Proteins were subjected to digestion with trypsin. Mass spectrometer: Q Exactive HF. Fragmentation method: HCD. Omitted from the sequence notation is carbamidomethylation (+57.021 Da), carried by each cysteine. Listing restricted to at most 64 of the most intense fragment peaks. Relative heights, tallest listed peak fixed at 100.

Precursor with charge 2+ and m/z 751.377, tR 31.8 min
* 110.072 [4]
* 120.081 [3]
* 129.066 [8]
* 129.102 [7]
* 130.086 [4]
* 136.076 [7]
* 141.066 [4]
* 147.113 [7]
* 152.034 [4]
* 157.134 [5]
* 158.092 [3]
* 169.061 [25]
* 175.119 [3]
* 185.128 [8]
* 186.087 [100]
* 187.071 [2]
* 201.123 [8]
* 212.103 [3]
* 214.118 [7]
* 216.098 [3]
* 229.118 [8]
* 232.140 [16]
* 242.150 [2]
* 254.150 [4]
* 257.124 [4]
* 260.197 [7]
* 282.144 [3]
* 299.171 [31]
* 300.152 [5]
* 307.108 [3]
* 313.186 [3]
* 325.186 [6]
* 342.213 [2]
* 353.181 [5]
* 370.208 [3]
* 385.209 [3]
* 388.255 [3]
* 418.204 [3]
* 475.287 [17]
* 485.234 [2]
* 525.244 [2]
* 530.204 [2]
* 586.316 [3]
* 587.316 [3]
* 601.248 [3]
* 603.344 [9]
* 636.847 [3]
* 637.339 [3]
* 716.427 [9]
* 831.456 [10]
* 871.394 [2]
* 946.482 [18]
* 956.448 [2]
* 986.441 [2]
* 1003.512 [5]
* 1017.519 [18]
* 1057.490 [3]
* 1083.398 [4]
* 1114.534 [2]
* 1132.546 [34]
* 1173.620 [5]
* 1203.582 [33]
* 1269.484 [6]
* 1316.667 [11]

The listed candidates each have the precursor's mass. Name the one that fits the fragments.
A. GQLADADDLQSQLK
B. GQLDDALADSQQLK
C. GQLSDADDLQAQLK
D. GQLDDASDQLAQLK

Choice A (GQLADADDLQSQLK). b and y ion matches: 16 for A, 9 for B, 7 for C and 7 for D.

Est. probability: 99%
Ions assigned: y1 = 147.11, y2 = 260.20, y3 = 388.26, y4 = 475.29, y5 = 603.34, y6 = 716.43, y7 = 831.46, y8 = 946.48, y9 = 1017.52, y10 = 1132.55, y11 = 1203.58, y12 = 1316.67, b2 = 186.09, b3 = 299.17, b4 = 370.21, b5 = 485.23, y1-H2O = 129.10, y1-NH3 = 130.09, y5-NH3 = 586.32, y10-H2O = 1114.53, b2-NH3 = 169.06, b3-NH3 = 282.14, b4-NH3 = 353.18, a2 = 158.09, a4 = 342.21, internal-LA-CO = 157.13, internal-LA = 185.13, internal-AD = 187.07, internal-DL-CO = 201.12, internal-QS = 216.10, internal-DL = 229.12, internal-QL = 242.15, internal-QLA = 313.19